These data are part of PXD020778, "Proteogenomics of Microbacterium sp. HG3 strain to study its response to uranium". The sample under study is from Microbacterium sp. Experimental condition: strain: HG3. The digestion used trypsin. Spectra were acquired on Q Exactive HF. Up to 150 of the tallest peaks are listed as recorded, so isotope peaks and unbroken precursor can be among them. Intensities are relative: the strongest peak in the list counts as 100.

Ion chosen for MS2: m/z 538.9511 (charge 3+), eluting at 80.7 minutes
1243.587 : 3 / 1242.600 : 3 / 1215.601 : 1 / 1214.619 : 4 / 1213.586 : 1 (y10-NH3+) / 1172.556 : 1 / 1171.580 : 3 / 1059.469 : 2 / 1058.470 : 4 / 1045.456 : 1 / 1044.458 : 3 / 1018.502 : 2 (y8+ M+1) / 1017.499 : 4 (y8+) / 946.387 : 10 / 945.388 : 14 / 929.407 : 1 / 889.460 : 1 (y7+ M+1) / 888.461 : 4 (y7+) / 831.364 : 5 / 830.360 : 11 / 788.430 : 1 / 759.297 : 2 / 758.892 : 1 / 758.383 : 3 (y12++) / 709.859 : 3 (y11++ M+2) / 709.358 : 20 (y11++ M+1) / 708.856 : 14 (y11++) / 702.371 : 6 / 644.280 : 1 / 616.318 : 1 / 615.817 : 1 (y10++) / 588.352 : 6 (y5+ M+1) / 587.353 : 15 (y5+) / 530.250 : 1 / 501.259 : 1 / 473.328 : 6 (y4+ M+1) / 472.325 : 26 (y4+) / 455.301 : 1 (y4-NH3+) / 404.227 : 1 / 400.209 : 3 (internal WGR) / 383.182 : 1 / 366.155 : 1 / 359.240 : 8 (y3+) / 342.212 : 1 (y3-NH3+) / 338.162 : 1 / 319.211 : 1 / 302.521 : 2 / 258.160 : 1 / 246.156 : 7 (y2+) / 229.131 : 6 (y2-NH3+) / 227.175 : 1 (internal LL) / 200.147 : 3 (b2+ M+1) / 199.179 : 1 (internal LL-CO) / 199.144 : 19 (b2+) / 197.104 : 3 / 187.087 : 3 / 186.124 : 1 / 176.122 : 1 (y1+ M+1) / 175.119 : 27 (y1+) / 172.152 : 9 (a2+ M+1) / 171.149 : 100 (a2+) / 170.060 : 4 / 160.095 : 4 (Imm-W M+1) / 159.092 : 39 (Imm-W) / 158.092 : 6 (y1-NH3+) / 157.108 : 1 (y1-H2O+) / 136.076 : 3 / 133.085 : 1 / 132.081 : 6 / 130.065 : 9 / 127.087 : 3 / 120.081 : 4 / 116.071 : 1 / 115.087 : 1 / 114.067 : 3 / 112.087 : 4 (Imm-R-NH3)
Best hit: VVWGREWDDLLAR (confidence 0.99)
Precursor error: +0.0 ppm
Share of listed intensity explained: 72%
Order not fixed by the main ion series: G4-R5, W7-D8